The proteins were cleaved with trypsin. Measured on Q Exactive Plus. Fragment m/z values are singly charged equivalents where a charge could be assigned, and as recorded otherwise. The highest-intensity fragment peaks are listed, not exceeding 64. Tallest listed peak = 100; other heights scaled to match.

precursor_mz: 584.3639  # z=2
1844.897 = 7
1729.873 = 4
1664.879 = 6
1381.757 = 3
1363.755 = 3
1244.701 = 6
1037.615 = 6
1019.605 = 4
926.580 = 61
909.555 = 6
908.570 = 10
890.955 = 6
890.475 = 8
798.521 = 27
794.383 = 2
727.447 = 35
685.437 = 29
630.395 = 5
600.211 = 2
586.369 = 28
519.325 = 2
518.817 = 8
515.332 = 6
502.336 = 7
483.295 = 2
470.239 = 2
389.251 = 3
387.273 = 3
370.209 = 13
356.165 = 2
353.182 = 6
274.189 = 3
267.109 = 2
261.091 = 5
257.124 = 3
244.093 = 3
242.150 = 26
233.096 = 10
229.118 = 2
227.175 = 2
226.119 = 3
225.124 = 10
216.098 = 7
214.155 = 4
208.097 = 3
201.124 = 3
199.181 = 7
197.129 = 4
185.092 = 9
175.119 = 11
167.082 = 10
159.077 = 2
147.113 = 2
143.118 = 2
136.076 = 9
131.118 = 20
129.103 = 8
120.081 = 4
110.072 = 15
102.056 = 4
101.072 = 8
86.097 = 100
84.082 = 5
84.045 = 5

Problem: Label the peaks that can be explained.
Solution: [(175.119, "y1"), (274.189, "y2"), (387.273, "y3"), (515.332, "y4"), (586.369, "y5"), (685.437, "y6"), (798.521, "y7"), (926.580, "y8"), (242.150, "b2"), (370.209, "b3"), (483.295, "b4"), (909.555, "y8-NH3"), (1037.615, "y9-NH3"), (225.124, "b2-NH3"), (353.182, "b3-NH3"), (214.155, "a2"), (257.124, "int. QQ"), (84.045, "imm. Q-NH3"), (86.097, "imm. L/I"), (101.072, "imm. Q")]

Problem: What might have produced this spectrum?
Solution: LQQLVAQLVR (near certain, 99%)